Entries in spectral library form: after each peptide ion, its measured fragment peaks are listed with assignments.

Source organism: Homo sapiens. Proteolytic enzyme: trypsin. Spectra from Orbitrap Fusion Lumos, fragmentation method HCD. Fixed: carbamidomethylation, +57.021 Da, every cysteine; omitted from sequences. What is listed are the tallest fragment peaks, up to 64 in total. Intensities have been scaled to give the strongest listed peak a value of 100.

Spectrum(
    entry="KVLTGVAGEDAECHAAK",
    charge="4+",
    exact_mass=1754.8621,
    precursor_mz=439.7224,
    data=[(110.0711,17,"imm H"),(129.0656,12,"internal AG"),(129.1019,100,"y(1)-H2O"),(130.0860,16,"y(1)-NH3"),(136.0754,30),(141.0656,17,"internal TG-H2O"),(141.1020,10),(143.1176,8,"internal VA-CO"),(147.1125,34,"y(1)"),(159.0761,37,"internal TG"),(171.1124,10,"internal VA"),(175.1186,22),(185.1644,10),(187.0710,34,"internal GE"),(193.0969,11),(195.0871,8),(218.1496,13,"y(2)"),(242.1859,9),(257.1966,9),(258.1448,10,"internal TGV"),(275.2074,17),(289.1871,16,"y(3)"),(299.1948,12),(302.0982,18,"internal GED"),(371.2294,15,"internal VLTG"),(384.2293,18),(393.6822,10,"y(7) 2+"),(419.7477,19),(426.2460,9,"y(4)"),(433.8990,13),(442.3015,9,"b(4)"),(451.1948,26,"y(8) 2+"),(457.2769,12),(457.7282,10),(471.3280,10,"a(5)"),(481.3141,12,"b(5)-H2O"),(487.3607,9),(499.3239,58,"b(5)"),(506.7110,25,"y(9)-H2O 2+"),(512.2844,17),(515.2418,9),(515.7172,11,"y(9) 2+"),(538.8084,28),(540.7470,9),(544.2278,42,"y(10) 2+"),(569.2148,13),(570.3979,13,"a(6)"),(579.7469,21,"y(11) 2+"),(586.2756,28,"y(5)"),(598.3922,47,"b(6)"),(602.8569,18),(608.2759,10),(609.7944,11),(617.3621,9),(674.3821,8),(684.2432,9),(715.3193,29,"y(6)"),(746.4037,9),(786.3578,28,"y(7)"),(817.4424,12),(826.5140,15),(901.3845,41,"y(8)"),(913.5445,18),(941.3439,8)]
)
Assignment confidence: 0.99

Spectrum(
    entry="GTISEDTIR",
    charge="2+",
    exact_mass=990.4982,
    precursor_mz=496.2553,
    data=[(110.0711,4),(113.0708,3),(120.0805,1),(129.1020,3),(130.0860,1),(131.0813,6,"a(2)"),(136.0754,3),(141.0657,2,"b(2)-H2O"),(147.1125,2),(159.0761,7,"b(2)"),(159.0914,3),(170.0597,3),(173.1281,3,"internal IS-CO"),(175.1186,5,"y(1)"),(187.1438,3,"internal TI-CO"),(201.1231,5,"internal IS"),(204.1339,1),(215.1386,1,"internal TI"),(217.0816,1,"internal SE"),(226.1545,4),(251.1499,2),(254.1496,12,"b(3)-H2O"),(261.6424,4),(288.2023,2,"y(2)"),(314.1702,1),(341.1814,1,"b(4)-H2O"),(359.1920,2,"b(4)"),(388.2188,3),(389.2504,8,"y(3)"),(417.2211,2,"y(7) 2+"),(468.7293,3),(478.2033,2),(478.2453,1),(487.2503,4,"precursor-H2O 2+"),(504.2771,12,"y(4)"),(522.2782,1),(539.2813,1),(545.2653,1),(551.2811,1),(563.2432,2),(565.3204,1),(615.3076,1,"y(5)-H2O"),(633.3195,22,"y(5)"),(666.3089,1),(702.3399,6,"y(6)-H2O"),(720.3513,100,"y(6)"),(723.2726,2),(730.3350,1),(815.4260,1,"y(7)-H2O"),(833.4354,25,"y(7)"),(936.4517,2)]
)
Assignment confidence: 0.98

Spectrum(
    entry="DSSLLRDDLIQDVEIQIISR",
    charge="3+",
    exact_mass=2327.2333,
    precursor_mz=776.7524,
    data=[(120.0805,14),(129.1020,6),(136.0754,10),(175.1182,15,"y(1)"),(178.2828,57),(181.0609,8),(187.1075,9),(201.1230,8,"internal SL"),(215.1385,5),(216.0975,33,"internal QD-CO"),(242.1494,10,"internal IQ"),(244.0922,23,"internal QD"),(262.1508,30,"y(2)"),(273.1189,24),(343.1613,10,"internal QDV"),(344.1452,8,"internal DDL"),(347.2278,9),(357.1766,10,"internal IQD"),(375.2349,24,"y(3)"),(392.1927,14),(401.1487,9),(420.1873,10),(488.3185,23,"y(4)"),(491.2607,7),(508.2567,7,"b(9) 2+"),(560.3386,8),(586.3287,10),(591.8270,18,"y(10)-H2O 2+"),(616.3774,51,"y(5)"),(623.3501,8),(672.3652,8,"b(6)"),(686.3428,14,"b(12) 2+"),(707.4084,25),(729.4622,47,"y(6)"),(735.8742,6,"b(13) 2+"),(820.4941,24),(825.4269,6),(840.4937,6,"y(7)-H2O"),(858.5040,100,"y(7)"),(902.4210,33,"b(8)"),(933.5745,15),(957.5722,31,"y(8)"),(964.0349,8),(969.5020,9),(988.5074,5),(997.4895,7,"b(9)-H2O"),(1003.5162,6),(1005.5342,20),(1015.5049,98,"b(9)"),(1023.9781,6),(1034.6238,61),(1072.5986,51,"y(9)"),(1082.5724,6),(1086.4208,7),(1100.5942,16,"a(10)"),(1128.5896,82,"b(10)"),(1133.6942,42),(1183.6389,12,"y(10)-NH3"),(1200.6570,38,"y(10)"),(1256.6483,12,"b(11)"),(1280.7606,6),(1337.7812,37),(1371.6765,31,"b(12)"),(1599.7882,9,"b(14)")]
)
Assignment confidence: 0.99